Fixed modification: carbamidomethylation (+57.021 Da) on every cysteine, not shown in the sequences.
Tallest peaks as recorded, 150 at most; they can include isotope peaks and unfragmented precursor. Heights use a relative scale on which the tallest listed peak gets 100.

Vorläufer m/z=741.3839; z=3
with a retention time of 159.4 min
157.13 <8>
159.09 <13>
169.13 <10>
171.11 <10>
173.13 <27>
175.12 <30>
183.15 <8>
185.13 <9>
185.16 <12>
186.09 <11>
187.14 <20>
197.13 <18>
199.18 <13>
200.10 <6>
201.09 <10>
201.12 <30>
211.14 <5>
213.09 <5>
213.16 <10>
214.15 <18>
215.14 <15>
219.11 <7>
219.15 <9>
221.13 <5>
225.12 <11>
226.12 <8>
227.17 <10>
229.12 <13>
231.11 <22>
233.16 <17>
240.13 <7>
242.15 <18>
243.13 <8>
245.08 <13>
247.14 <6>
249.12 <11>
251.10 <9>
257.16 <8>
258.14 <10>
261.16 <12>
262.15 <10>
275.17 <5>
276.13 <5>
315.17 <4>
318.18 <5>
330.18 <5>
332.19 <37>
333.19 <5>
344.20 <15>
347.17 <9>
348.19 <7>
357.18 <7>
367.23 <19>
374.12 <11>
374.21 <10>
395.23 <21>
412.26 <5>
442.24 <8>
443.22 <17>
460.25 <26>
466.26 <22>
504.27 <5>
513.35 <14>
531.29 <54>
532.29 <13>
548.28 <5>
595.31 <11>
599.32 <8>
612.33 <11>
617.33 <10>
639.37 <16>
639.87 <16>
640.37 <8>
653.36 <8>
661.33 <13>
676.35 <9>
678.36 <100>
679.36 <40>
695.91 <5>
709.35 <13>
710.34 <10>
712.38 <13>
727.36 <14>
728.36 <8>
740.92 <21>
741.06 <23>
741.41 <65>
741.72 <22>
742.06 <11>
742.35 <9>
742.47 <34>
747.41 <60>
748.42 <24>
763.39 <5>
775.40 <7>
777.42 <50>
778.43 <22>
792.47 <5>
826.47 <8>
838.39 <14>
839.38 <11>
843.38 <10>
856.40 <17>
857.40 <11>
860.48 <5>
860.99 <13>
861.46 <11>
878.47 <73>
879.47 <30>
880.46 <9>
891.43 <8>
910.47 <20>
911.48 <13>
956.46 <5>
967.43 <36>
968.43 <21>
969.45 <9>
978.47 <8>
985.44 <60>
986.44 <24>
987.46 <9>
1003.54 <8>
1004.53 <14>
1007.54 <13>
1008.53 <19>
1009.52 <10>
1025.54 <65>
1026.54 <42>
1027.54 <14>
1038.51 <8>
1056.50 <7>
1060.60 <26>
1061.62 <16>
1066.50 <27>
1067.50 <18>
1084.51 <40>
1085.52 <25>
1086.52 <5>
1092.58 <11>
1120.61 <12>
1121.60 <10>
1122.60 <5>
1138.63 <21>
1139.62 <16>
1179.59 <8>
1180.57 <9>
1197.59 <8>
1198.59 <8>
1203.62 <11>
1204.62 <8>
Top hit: QLGLAEDEEVLFTVFAQGQK
Confidence: confident
Monoisotopic mass: 2221.1267 Da | Explained intensity: 60% | Bond coverage: 15 of 19 | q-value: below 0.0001 | Protein's organism: Mus musculus
Labelled peaks:
  157.13 internal-LA-CO
  171.11 internal-LG
  173.13 internal-TV-CO
  185.13 internal-LA
  185.16 internal-VL-CO
  186.09 internal-QG
  200.10 internal-AQ
  201.09 internal-AE
  201.12 internal-TV
  213.16 internal-VL
  214.15 a2
  219.11 internal-FA
  219.15 internal-VF-CO
  221.13 internal-FT-CO
  225.12 b2-NH3
  229.12 internal-EV
  231.11 internal-FT-H2O
  233.16 internal-LF-CO
  242.15 b2
  245.08 internal-ED
  247.14 internal-VF
  249.12 internal-FT
  257.16 y2-H2O
  258.14 y2-NH3
  261.16 internal-LF
  275.17 y2
  315.17 y3-NH3
  318.18 internal-VFA
  330.18 internal-FTV-H2O
  332.19 y3
  333.19 y3 isotope
  347.17 internal-FAQ
  348.19 internal-FTV
  374.12 internal-EDE
  395.23 b4-NH3
  412.26 b4
  442.24 y4-H2O
  460.25 y4
  466.26 b5-NH3
  504.27 y9-H2O++
  531.29 y5
  532.29 y5 isotope
  595.31 b6-NH3
  612.33 b6
  661.33 y6-NH3
  678.36 y6
  679.36 y6 isotope
  709.35 b7-H2O
  727.36 b7
  777.42 y7
  778.43 y7 isotope
  838.39 b8-H2O
  839.38 b8-NH3
  856.40 b8
  857.40 b8 isotope
  878.47 y8
  879.47 y8 isotope
  967.43 b9-H2O
  968.43 b9-H2O isotope
  985.44 b9
  986.44 b9 isotope
  1025.54 y9
  1026.54 y9 isotope
  1027.54 y9 2nd isotope
  1066.50 b10-H2O
  1067.50 b10-H2O isotope
  1084.51 b10
  1085.52 b10 isotope
  1086.52 b10 2nd isotope
  1120.61 y10-H2O
  1121.60 y10-H2O isotope
  1122.60 y10-H2O 2nd isotope
  1138.63 y10
  1139.62 y10 isotope
  1179.59 b11-H2O
  1180.57 b11-NH3
  1197.59 b11
  1198.59 b11 isotope

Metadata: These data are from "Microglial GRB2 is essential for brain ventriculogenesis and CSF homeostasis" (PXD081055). The biological source of the sample is Mus musculus. The digest was prepared with trypsin. Instrument: Q Exactive Plus; fragmentation: HCD.